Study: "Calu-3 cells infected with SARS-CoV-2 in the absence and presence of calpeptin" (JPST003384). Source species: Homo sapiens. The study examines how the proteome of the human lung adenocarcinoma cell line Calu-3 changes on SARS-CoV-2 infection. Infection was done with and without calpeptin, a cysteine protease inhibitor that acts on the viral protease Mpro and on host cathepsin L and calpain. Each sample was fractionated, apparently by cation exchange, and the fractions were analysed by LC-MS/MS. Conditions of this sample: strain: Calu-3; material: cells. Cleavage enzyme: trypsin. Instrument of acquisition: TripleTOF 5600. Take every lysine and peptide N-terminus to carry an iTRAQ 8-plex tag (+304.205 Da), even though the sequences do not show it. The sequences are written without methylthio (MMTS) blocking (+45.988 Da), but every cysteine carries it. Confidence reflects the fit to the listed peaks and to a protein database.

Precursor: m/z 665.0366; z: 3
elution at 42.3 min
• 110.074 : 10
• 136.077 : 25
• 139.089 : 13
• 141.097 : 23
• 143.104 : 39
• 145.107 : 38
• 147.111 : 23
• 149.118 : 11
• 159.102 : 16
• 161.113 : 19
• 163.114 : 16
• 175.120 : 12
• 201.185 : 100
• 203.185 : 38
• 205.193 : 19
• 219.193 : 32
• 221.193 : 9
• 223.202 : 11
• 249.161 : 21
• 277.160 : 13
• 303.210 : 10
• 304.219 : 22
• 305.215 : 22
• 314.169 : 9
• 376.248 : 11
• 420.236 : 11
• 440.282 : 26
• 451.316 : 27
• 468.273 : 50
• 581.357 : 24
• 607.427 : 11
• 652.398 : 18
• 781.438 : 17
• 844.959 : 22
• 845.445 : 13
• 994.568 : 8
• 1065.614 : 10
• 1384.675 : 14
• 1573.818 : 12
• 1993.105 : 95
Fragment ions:
451.316 y1
607.427 y2
304.219 y2^2
994.568 y6
1065.614 y7
468.273 b1
581.357 b2
652.398 b3
781.438 b4
440.282 a1
1993.105 p
314.169 LAE internal
136.077 Y immonium
305.215 tag ion
Proposed peptides:
1. YLAEFATGNDRK	0.99
Mods: only the fixed ones
Calculated monoisotopic mass: 1992.0890 Da
Error: -0.5 ppm
Intensity explained: 40%
Cleavages seen: 8 of 11
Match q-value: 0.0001
Taxon: Homo sapiens
Neutral mass: 1992.088 Da